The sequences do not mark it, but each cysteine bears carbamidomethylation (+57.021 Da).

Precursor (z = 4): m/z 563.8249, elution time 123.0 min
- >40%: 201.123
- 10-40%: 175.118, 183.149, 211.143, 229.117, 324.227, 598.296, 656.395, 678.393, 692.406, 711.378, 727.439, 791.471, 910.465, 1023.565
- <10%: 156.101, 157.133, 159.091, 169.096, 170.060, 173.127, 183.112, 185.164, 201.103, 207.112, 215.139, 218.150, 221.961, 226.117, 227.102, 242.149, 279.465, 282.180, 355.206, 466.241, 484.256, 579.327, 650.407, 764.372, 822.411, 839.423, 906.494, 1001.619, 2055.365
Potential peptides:
* DLVLSHGALIPLLAQLNEHAK | medium
* DLVLSHGALLPLLAQLNEHAK | very low
Labelled peaks for the first candidate: {"183.15": "int. IP-CO", "201.12": "a2", "211.14": "int. IP", "218.15": "y2", "229.12": "b2", "242.15": "int. QL", "324.23": "int. LIP", "355.21": "y3", "466.24": "y4-H2O", "484.26": "y4", "598.30": "y5", "711.38": "y6", "822.41": "y7-NH3", "839.42": "y7", "906.49": "b9", "910.47": "y8", "1023.57": "y9"}

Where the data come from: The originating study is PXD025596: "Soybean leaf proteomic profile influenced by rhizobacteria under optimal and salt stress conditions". The specimen is from Glycine max. Sample details: material: leaf; setting: growth chamber, vermiculite; time: 28 days after planting. The proteins underwent trypsin digestion. Measurements were performed with Q Exactive HF as the instrument.